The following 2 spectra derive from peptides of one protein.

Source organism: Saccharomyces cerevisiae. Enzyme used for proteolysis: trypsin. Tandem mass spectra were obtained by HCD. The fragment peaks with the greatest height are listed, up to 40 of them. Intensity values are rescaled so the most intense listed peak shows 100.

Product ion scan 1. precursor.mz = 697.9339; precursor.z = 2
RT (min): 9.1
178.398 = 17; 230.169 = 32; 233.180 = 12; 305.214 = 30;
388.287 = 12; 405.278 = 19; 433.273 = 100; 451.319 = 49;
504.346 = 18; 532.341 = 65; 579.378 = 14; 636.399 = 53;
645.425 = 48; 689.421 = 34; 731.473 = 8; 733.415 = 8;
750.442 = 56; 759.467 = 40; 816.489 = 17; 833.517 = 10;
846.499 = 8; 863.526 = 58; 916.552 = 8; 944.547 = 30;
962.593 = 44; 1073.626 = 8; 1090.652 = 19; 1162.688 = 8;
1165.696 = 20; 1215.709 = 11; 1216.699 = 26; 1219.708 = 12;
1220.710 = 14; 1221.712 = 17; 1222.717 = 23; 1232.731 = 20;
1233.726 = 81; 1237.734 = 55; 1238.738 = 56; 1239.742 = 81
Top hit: [+304.2071]-QVLNGQK[+304.2071], probability 99%
Peak identities:
178.398 = 17 [none]; 230.169 = 32 [none]; 233.180 = 12 [none]; 305.214 = 30 [intact tag];
388.287 = 12 [none]; 405.278 = 19 [a1]; 433.273 = 100 [b1]; 451.319 = 49 [y1];
504.346 = 18 [a2]; 532.341 = 65 [b2]; 579.378 = 14 [y2]; 636.399 = 53 [y3];
645.425 = 48 [b3]; 689.421 = 34 [prec-NH3²⁺]; 731.473 = 8 [a4]; 733.415 = 8 [y4-NH3];
750.442 = 56 [y4]; 759.467 = 40 [b4]; 816.489 = 17 [b5]; 833.517 = 10 [none];
846.499 = 8 [y5-NH3]; 863.526 = 58 [y5]; 916.552 = 8 [a6]; 944.547 = 30 [b6];
962.593 = 44 [y6]; 1073.626 = 8 [none]; 1090.652 = 19 [none]; 1162.688 = 8 [none];
1165.696 = 20 [none]; 1215.709 = 11 [none]; 1216.699 = 26 [none]; 1219.708 = 12 [none];
1220.710 = 14 [none]; 1221.712 = 17 [none]; 1222.717 = 23 [none]; 1232.731 = 20 [none];
1233.726 = 81 [none]; 1237.734 = 55 [none]; 1238.738 = 56 [none]; 1239.742 = 81 [none]

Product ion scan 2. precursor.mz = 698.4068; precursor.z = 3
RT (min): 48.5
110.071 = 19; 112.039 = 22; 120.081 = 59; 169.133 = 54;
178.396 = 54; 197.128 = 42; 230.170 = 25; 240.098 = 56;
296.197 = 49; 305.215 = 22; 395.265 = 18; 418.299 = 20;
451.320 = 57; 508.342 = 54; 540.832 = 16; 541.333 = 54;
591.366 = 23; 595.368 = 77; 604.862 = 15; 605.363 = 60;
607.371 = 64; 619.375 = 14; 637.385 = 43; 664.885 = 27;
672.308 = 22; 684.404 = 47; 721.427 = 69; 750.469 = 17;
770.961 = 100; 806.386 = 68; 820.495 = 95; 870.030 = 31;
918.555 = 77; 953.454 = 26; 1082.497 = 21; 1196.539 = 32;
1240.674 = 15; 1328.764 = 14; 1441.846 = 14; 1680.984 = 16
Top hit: [+42.0106]-SQPVVVIDAK[+304.2071]DHLLGR, probability 99%
Peak identities:
110.071 = 19 [imm H]; 112.039 = 22 [none]; 120.081 = 59 [none]; 169.133 = 54 [none];
178.396 = 54 [none]; 197.128 = 42 [none]; 230.170 = 25 [none]; 240.098 = 56 [b2-H2O];
296.197 = 49 [PVV internal]; 305.215 = 22 [intact tag]; 395.265 = 18 [PVVV internal]; 418.299 = 20 [none];
451.320 = 57 [none]; 508.342 = 54 [none]; 540.832 = 16 [none]; 541.333 = 54 [none];
591.366 = 23 [none]; 595.368 = 77 [y5]; 604.862 = 15 [none]; 605.363 = 60 [none];
607.371 = 64 [y8²⁺]; 619.375 = 14 [DAK[+304.2071] internal]; 637.385 = 43 [none]; 664.885 = 27 [y9²⁺];
672.308 = 22 [none]; 684.404 = 47 [none]; 721.427 = 69 [y10²⁺]; 750.469 = 17 [none];
770.961 = 100 [y11²⁺]; 806.386 = 68 [none]; 820.495 = 95 [y12²⁺]; 870.030 = 31 [y13²⁺];
918.555 = 77 [y14²⁺]; 953.454 = 26 [none]; 1082.497 = 21 [none]; 1196.539 = 32 [none];
1240.674 = 15 [none]; 1328.764 = 14 [y9]; 1441.846 = 14 [y10]; 1680.984 = 16 [none]

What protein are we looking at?
Large ribosomal subunit protein uL13B (RPL16B, P26785).

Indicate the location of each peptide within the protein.
SQPVVVIDAKDHLLGR (2-17), QVLNGQK (25-31).

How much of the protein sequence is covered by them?
They account for 23 of the protein's 198 residues (12%).